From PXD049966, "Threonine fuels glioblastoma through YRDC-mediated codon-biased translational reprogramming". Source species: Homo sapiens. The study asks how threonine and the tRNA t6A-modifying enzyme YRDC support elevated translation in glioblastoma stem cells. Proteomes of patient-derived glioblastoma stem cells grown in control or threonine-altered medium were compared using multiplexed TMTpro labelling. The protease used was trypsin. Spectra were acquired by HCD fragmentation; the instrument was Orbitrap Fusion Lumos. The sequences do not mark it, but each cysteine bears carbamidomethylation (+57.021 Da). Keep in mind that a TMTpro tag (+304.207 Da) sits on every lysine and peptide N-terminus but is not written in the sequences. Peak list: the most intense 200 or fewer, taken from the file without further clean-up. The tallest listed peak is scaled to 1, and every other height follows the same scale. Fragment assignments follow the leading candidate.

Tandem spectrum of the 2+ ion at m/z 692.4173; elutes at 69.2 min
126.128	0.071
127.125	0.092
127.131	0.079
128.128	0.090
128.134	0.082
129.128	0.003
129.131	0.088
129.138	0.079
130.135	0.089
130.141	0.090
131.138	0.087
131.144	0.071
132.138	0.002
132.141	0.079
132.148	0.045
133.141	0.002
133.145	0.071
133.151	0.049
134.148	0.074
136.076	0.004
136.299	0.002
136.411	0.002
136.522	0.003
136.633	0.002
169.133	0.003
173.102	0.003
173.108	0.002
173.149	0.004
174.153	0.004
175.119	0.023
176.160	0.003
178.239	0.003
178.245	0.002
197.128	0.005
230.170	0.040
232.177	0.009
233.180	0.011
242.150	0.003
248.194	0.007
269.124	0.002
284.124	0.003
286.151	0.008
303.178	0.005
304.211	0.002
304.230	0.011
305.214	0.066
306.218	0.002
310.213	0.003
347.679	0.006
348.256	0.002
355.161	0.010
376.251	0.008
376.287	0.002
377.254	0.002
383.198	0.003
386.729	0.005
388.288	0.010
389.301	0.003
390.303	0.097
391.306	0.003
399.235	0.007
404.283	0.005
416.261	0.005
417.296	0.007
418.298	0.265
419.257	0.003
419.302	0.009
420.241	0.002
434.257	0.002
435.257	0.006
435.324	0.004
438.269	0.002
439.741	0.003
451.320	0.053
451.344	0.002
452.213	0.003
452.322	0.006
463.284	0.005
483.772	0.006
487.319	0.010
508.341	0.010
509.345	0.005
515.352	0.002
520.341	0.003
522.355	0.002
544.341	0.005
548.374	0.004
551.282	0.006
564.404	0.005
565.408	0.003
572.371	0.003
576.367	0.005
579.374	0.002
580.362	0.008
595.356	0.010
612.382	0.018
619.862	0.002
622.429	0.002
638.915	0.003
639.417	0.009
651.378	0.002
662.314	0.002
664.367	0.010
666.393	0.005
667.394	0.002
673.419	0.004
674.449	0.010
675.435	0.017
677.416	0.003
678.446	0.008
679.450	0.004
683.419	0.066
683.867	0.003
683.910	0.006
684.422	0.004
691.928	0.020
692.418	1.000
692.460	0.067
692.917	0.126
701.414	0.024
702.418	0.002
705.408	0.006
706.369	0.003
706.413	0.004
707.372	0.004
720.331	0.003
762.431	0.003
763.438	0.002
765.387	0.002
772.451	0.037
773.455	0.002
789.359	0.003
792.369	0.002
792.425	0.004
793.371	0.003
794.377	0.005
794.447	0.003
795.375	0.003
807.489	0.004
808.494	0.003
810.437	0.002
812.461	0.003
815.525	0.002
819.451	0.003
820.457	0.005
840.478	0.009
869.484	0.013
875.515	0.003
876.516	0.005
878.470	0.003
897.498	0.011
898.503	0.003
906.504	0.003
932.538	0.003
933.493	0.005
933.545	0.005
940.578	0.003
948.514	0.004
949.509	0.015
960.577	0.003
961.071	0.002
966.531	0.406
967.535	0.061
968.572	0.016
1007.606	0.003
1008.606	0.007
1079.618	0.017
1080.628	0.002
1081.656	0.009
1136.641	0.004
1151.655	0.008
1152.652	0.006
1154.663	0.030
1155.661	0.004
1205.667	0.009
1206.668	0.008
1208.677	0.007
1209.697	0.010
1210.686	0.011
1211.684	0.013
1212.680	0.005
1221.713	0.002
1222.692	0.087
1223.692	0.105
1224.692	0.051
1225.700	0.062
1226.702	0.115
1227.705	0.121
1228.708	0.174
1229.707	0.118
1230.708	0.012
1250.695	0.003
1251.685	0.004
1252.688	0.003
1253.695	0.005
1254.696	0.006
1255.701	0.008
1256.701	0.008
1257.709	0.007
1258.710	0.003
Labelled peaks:
  175.119 y1
  303.178 y2
  416.261 y3
  612.382 y5
  683.419 y6
  812.461 y7
  869.484 y8
  966.531 y9
  483.772 y9^2
  418.298 b1
  515.352 b2
  572.371 b3
  701.414 b4
  772.451 b5
  968.572 b7
  1081.656 b8
  286.151 y2-17
  399.235 y3-17
  595.356 y5-17
  666.393 y6-17
  794.447 y7-18
  949.509 y9-17
  390.303 a1
  673.419 a4
  940.578 a7
  683.910 parent-17^2
  692.418 parent^2
  169.133 int. PV-28
  197.128 int. PV
  242.150 int. IQ
  284.124 int. PGE
  310.213 int. PVI
  355.161 int. PGEA
  438.269 int. PVIQ
  452.213 int. PGEAP
  551.282 int. PGEAPV
  305.214 whole tag
  126.128 reporter
  127.125 reporter
  127.131 reporter
  128.128 reporter
  128.134 reporter
  129.128 reporter
  129.131 reporter
  129.138 reporter
  130.135 reporter
  130.141 reporter
  131.138 reporter
  131.144 reporter
  132.138 reporter
  132.141 reporter
  132.148 reporter
  133.141 reporter
  133.145 reporter
  133.151 reporter
  134.148 reporter
  306.218 whole tag M+1
  391.306 a1 M+1
  419.302 b1 M+1
  667.394 y6-17 M+1
  684.422 y6 M+1
  692.917 parent^2 M+1
  702.418 b4 M+1
  773.455 b5 M+1
  967.535 y9 M+1
Possible peptides:
  LPGEAPVIQR (confidence 99%)
Chemical formula: C56[13C]7H107N15[15N]2O17; Calculated mass: 1382.8206 Da; Precursor mass error: -0.4 ppm; Matched intensity: 69%; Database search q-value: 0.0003; Order not shown by the fragments: P6-V7
Looks chimeric with: ASIEGLGK (2+, m/z 691.93): y1 451.320, b2 463.284, y2 508.341, b3 576.367, y4 678.446, b4 705.408, b5 762.431, y5 807.489, b6 875.515, b7 932.538, y7 1007.606